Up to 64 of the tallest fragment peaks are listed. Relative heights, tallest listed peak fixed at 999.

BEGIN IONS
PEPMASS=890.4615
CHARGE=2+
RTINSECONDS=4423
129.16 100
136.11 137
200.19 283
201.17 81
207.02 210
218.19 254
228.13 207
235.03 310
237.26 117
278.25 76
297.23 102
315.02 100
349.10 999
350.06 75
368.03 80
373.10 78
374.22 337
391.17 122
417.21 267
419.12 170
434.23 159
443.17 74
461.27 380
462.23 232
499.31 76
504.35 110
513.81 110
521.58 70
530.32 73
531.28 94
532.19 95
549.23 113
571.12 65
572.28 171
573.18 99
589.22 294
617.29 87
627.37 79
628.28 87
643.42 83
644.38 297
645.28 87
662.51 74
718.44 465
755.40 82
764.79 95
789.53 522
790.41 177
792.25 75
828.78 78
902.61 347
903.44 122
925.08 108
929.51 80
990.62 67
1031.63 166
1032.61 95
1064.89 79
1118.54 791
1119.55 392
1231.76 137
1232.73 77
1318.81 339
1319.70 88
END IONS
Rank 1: AYNLSLSELAEQSGVAK
Certainty: 0.99
Competing matches: none
Modified residues: none
Calculated monoisotopic mass: 1778.9050 Da
Precursor mass error: +1.9 ppm
Explained intensity: 70%
Bond coverage: 13 of 16
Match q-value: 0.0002
Protein match: Helix-turn-helix transcriptional regulator (BK022_13645, A0A1S1P4R0)
Position in protein: 37-53
Observed mass: 1778.908 Da
Stretches of unproven order: A1-Y2, G14-V15, A16-K17
Ions assigned:
129.16	y1-H2O
136.11	imm Y
200.19	y2-H2O
207.02	a2
218.19	y2
235.03	b2
349.10	b3
350.06	b3 13C
374.22	y4
434.23	a4
461.27	y5
531.28	b5-H2O
532.19	b5-NH3
549.23	b5
572.28	y6-NH3
589.22	y6
644.38	b6-H2O
662.51	b6
718.44	y7
789.53	y8
790.41	y8 13C
902.61	y9
903.44	y9 13C
1031.63	y10
1032.61	y10 13C
1118.54	y11
1119.55	y11 13C
1231.76	y12
1232.73	y12 13C
1318.81	y13

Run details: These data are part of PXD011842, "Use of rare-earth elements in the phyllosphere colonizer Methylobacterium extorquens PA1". Taxon: Methylorubrum extorquens PA1. The sample: strain: PA1; material: bacterial cells. Proteolysis was carried out with trypsin. Fragment spectra were generated by HCD and measured on Orbitrap Fusion. The fragment scans are low resolution (about ±0.5 m/z).